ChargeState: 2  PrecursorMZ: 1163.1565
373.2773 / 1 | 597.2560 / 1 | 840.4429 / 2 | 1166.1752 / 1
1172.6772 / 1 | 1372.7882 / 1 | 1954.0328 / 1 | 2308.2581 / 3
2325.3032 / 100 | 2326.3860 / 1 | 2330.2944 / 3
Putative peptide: NGVLDDLLLSINSGKGENILIK, tentative
Precursor neutral mass: 2324.298 Da
Fragment annotation: prec (2325.3032), b8 (840.4429), y13 (1372.7882), y11 (1172.6772), b6-17 (597.2560), y3 (373.2773)

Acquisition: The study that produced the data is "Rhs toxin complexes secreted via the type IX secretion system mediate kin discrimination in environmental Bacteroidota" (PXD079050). The sample was sourced from Chryseobacterium nematophagum. Sample conditions: material: culture supernatant (secreted proteins); genotype: wild type; time: overnight culture; extract: TCA precipitation. Enzyme: trypsin. Run on timsTOF HT.